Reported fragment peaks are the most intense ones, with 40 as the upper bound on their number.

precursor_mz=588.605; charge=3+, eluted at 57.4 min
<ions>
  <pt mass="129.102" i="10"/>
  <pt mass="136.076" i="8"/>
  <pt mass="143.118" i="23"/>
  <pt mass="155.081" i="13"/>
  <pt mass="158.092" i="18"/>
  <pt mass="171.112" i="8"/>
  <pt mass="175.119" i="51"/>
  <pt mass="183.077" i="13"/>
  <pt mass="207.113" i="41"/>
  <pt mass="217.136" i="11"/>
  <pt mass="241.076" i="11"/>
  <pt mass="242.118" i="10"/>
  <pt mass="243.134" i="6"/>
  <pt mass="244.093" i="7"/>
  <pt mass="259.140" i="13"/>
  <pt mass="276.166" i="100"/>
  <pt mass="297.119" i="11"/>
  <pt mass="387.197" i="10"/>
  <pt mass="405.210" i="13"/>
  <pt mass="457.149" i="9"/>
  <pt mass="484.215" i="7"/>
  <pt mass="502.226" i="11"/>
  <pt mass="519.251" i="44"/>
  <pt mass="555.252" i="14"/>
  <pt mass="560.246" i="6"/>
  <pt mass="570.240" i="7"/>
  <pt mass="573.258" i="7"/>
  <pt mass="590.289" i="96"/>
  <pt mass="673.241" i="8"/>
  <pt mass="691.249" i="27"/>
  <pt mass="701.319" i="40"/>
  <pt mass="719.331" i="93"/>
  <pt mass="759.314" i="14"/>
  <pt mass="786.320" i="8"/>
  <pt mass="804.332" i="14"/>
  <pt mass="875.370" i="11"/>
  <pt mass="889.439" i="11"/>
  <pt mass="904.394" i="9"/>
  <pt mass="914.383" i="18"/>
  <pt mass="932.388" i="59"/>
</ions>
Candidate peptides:
1. SFTDHCLAGIEANETR | confident, 99%
Modifications: none; Molecular formula: C73H114N22O27S; Calculated mass: 1762.7944 Da; Matched intensity: 86%; Protein match: Aspartate ammonia-lyase (aspA, A0A0B6AE45); Neutral mass: 1762.793 Da; Order not fixed by the main ion series: S1-C6
Assigned peaks:
143.12	internal-GI-28
158.09	y1-17
171.11	internal-GI
175.12	y1
207.11	a2
241.08	internal-HC
243.13	internal-IE
244.09	internal-NE
259.14	y2-17
276.17	y2
387.20	y3-18
405.21	y3
457.15	internal-TDHC
502.23	y4-17
519.25	y4
573.26	y5-17
590.29	y5
673.24	b6-18
691.25	b6
701.32	y6-18
719.33	y6
786.32	b7-18
804.33	b7
875.37	b8
889.44	y8
904.39	a9
914.38	b9-18
932.39	b9

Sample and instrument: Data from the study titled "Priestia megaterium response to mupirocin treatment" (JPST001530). Taxonomy: Priestia megaterium NBRC 15308 = ATCC 14581. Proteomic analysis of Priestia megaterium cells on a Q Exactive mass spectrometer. Digest: trypsin. Instrument for these spectra: Q Exactive.